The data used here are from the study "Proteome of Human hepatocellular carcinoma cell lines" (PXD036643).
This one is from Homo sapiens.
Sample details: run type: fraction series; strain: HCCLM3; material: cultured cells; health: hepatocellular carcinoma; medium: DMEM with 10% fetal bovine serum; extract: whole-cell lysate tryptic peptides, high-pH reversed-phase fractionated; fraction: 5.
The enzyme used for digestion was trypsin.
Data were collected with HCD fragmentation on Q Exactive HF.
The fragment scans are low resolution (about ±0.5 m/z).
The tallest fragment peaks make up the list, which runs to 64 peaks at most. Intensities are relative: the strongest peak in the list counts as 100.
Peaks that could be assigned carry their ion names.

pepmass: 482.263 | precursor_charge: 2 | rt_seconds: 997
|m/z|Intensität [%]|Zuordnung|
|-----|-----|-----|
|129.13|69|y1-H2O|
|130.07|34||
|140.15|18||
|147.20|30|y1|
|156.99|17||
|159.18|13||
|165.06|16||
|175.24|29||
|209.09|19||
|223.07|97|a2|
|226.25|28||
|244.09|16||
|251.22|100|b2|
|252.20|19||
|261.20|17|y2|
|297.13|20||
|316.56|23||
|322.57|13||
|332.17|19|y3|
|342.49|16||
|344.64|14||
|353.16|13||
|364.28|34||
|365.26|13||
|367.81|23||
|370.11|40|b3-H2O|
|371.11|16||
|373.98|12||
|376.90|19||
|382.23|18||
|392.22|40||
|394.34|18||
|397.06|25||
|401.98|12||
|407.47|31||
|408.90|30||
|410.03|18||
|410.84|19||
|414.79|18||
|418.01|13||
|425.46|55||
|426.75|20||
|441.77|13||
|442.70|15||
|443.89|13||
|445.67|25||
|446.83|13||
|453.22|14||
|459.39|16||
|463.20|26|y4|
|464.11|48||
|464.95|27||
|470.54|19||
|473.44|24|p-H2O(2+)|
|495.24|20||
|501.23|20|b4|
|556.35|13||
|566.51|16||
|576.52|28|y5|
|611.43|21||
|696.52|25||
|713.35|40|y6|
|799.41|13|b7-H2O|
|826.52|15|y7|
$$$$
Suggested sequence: HLHLMANK 0.99
Matched intensity: 34%; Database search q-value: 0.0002; Protein: Threonine synthase-like 1 (THNSL1, Q8IYQ7); Neutral mass: 962.511 Da; Order taken from the database: none